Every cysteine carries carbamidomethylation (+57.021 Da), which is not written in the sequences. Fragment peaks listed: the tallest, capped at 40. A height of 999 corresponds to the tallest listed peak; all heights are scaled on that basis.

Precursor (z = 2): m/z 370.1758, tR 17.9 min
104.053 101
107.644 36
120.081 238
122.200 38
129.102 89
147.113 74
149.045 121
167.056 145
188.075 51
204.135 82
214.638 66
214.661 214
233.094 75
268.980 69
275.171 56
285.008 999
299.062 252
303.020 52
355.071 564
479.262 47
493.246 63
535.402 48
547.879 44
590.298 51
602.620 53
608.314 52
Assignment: MEGFAGK 99%
Theoretical neutral mass: 738.3371 Da; Backbone bonds with an ion: 5 of 6; Precursor neutral mass: 738.337 Da; Order taken from the database: G3-F4
Ion assignments:
147.113 → y1
204.135 → y2
275.171 → y3
479.262 → y5
608.314 → y6
129.102 → y1-H2O
590.298 → y6-H2O
233.094 → a2
104.053 → imm. M
120.081 → imm. F

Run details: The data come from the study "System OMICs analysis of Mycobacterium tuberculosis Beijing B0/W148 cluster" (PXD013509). Origin (species): Mycobacterium tuberculosis. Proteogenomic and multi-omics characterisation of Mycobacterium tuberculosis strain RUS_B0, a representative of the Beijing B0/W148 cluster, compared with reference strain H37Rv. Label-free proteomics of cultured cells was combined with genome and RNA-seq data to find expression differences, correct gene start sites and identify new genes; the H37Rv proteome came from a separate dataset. Sample details: material: cells; medium: Middlebrook 7H9 with OADC; extract: whole-cell lysate, in-gel trypsin digest. Digestion of the proteins employed trypsin. The peptides were measured on Q Exactive.